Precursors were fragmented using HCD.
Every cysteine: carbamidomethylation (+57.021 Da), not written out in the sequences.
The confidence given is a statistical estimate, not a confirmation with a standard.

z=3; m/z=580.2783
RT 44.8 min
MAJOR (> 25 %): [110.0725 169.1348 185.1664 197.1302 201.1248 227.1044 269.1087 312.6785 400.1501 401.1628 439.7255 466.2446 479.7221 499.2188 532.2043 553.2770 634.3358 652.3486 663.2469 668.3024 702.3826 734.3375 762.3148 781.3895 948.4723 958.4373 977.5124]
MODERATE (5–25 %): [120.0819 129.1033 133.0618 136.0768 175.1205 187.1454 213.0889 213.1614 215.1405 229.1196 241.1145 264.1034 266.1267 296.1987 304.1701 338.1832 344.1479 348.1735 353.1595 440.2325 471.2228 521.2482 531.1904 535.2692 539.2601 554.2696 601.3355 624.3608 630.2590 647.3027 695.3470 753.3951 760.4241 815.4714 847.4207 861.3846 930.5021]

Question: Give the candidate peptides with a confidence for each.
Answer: {"ISHQSVEPVVMMHMN": "near certain"}

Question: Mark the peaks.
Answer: 110.0725 Imm-H, 133.0618 y1, 169.1348 internal PV-CO, 197.1302 internal PV, 201.1248 b2, 227.1044 internal EP, 229.1196 internal VE, 241.1145 internal MH-CO, 264.1034 y2, 266.1267 internal HQ, 269.1087 internal MH, 296.1987 internal PVV, 338.1832 b3, 353.1595 internal SHQ, 400.1501 internal MMH, 401.1628 y3, 439.7255 b8++, 466.2446 b4, 479.7221 y8++, 499.2188 internal VMMH, 531.1904 internal MMHM, 532.2043 y4, 535.2692 b5-H2O, 553.2770 b5, 634.3358 b6-H2O, 652.3486 b6, 663.2469 y5, 695.3470 internal PVVMMH, 753.3951 a7, 762.3148 y6, 781.3895 b7, 861.3846 y7, 958.4373 y8, 977.5124 b9